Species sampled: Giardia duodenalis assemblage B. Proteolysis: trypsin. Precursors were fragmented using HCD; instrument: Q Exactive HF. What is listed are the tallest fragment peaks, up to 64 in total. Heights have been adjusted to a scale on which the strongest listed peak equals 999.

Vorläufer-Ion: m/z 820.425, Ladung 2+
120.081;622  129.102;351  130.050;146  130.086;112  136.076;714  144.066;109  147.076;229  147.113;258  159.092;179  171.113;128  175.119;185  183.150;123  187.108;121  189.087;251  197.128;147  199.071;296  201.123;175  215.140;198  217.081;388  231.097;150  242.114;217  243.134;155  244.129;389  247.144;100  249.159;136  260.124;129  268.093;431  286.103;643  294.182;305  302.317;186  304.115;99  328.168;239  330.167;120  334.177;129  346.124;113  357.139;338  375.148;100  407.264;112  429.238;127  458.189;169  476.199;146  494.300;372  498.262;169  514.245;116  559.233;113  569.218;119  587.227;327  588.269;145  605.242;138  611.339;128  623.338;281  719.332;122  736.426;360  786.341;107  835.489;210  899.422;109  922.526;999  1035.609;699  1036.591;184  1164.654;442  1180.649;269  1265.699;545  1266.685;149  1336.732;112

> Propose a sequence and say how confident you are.
#1 DTSATEISVIESIFK - secure, 99%

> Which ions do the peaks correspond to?
immonium F = 120.081, y1-18 = 129.102, y1-17 = 130.086, y1 = 147.113, int. SV = 187.108, a2 = 189.087, b2-18 = 199.071, int. IS = 201.123, int. EI-28 = 215.140, b2 = 217.081, int. TE = 231.097, int. TSA-18 = 242.114, int. EI = 243.134, int. TSA = 260.124, b3-18 = 286.103, y2 = 294.182, b3 = 304.115, int. EIS = 330.167, b4-18 = 357.139, b4 = 375.148, y3 = 407.264, int. EISV = 429.238, b5-18 = 458.189, b5 = 476.199, y4 = 494.300, b6-18 = 587.227, b6 = 605.242, y5 = 623.338, y6 = 736.426, y7 = 835.489, y8 = 922.526, y9 = 1035.609, y10 = 1164.654, y11 = 1265.699, y12 = 1336.732

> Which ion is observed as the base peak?
The ion at m/z 922.526 is y8, corresponding to the last 8 residues (SVIESIFK), charge 1+.

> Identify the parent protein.
Eukaryotic translation initiation factor 6 (EIF6, A0A132NNS4), residues 211 to 225.

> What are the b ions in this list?
b2, b3, b4, b5 and b6.